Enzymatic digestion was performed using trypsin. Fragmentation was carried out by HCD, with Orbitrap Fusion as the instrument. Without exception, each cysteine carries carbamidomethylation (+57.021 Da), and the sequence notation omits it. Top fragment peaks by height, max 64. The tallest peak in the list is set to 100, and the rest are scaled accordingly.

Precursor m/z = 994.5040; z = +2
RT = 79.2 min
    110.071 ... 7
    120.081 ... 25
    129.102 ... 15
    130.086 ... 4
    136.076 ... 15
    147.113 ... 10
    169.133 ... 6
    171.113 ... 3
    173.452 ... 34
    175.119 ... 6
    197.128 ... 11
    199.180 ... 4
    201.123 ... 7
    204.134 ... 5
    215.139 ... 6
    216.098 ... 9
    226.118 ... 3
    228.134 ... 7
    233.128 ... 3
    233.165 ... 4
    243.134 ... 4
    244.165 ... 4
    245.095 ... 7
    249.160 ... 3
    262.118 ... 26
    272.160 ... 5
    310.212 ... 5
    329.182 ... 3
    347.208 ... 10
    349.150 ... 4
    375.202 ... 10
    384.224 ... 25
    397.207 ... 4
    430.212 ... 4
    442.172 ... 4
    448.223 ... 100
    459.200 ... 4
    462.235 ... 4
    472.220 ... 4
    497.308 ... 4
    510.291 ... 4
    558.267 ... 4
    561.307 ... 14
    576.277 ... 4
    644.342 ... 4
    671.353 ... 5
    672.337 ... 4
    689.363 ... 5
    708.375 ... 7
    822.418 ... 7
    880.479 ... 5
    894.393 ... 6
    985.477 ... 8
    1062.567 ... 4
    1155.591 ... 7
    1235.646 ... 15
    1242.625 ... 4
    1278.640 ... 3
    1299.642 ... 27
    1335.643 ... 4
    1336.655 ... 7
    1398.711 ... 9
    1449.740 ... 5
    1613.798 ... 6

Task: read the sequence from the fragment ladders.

Precursor m/z 994.5040 at 2+ works out to 1986.993 Da neutral mass.

y-ion series, C-terminus onward, starting at 19.018 (water plus a proton):
y1 147.113: +128.095 = K
y2 204.134: +57.021 = G
y4 448.223: +244.089 = a gap consistent with D + E, or M(+15.99) + P
y5 561.307: +113.084 = L/I
y6 708.375: +147.068 = F
y7 822.418: +114.043 = N
y8 985.477: +163.059 = Y
y10 1155.591: +170.114 = a gap consistent with A + V, or G + L/I
y11 1242.625: +87.034 = S
y12 1299.642: +57.017 = G
y13 1398.711: +99.069 = V
y15 1613.798: +215.087 = a gap consistent with N + T, or Q + S
Gap between the last y ion and the whole peptide (MH+): 374.20 = residues not identified by this step

b-ion series, N-terminus onward, starting at 1.007 (a proton):
b? 262.118: +261.111 = a gap consistent with F + N
b? 375.202: +113.084 = L/I
b? 462.235: +87.033 = S
b? 689.363: +227.128 = a gap consistent with A + R, or L/I + N, or Q + V

Given the precursor mass, the b ion at 462.235 and the y ion at 1398.711 break bonds that are 128.06 apart: Q

The steps fix [gap 261.111]LSQVGS[gap 170.114]YNFL[gap 244.089]GK, where a mass stands for residues that they leave open. I and L are not distinguished.

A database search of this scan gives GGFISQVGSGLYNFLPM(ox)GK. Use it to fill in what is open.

261.111 = GGF (calculated 261.111)
170.114 = GL (calculated 170.106)
244.089 = PM(ox) (calculated 244.088)
Total: 1986.987 Da calculated, 1986.993 Da from the precursor.

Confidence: 0.99
Fragment matches:
* 448.223 = y4
* 1299.642 = y12
* 262.118 = b3
* 120.081 = immonium F
* 384.224 = y4-64
* 1235.646 = y12-64
* 129.102 = y1-18
* 136.076 = immonium Y
* 561.307 = y5
* 347.208 = a4
* 147.113 = y1
* 375.202 = b4
* 1398.711 = y13
* 216.098 = internal SQ
* 985.477 = y8
* 201.123 = internal IS
* 822.418 = y7
* 708.375 = y6
* 1155.591 = y10
* 228.134 = internal QV
* 245.095 = internal PM(ox)
* 1613.798 = y15
* 671.353 = b7-18
* 689.363 = b7
* 204.134 = y2
* 462.235 = b5
* 497.308 = y5-64
* 430.212 = y4-18
* 672.337 = b7-17
* 130.086 = y1-17
* 1242.625 = y11
* 329.182 = internal ISQ
* 171.113 = internal GL